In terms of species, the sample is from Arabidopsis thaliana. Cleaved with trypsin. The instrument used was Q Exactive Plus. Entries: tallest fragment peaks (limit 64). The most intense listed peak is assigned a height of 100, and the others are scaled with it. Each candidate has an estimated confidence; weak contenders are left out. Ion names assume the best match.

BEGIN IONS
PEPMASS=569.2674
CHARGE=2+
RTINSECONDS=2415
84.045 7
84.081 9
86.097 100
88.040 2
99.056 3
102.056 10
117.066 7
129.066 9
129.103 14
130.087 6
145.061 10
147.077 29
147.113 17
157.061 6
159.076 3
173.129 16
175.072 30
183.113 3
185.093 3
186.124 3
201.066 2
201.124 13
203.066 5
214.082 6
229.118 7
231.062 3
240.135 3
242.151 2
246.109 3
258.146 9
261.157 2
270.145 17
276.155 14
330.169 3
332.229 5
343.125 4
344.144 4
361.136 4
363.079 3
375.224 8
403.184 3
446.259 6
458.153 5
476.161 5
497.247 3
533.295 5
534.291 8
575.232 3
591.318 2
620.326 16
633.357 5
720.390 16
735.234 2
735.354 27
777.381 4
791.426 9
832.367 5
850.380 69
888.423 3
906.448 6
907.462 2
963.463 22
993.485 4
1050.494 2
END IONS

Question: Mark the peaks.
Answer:
y1 +K 147.11
y2 +E 276.16
y3 +V 375.22
y4 +A 446.26
y5 +S 533.30
y6 +S 620.33
y7 +D 735.35
y8 +D 850.38
y9 +L 963.46
y10 +S 1050.49
b2 +SS 175.07
b4 +LD 403.18
y1-H2O 129.10
y1-NH3 130.09
y2-H2O 258.15
y8-H2O 832.37
b2-H2O 157.06
b3-H2O 270.15
a2 147.08
internal SA 159.08
internal SL-CO 173.13
internal SL-H2O 183.11
internal SL 201.12
internal DS 203.07
internal LD 229.12
internal DD 231.06
internal SSA 246.11
internal LDD 344.14
internal DSSA 361.14
imm(E-H2O) 84.05
imm(K-NH3) 84.08
imm(L/I) 86.10
imm(D) 88.04
imm(E) 102.06

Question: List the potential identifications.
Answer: SSLDDSSAVEK
Assignment confidence: high, 99%
Other contenders: -

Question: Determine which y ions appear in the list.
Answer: y1, y2, y3, y4, y5, y6, y7, y8, y9 and y10.

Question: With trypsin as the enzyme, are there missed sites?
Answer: Count: 0.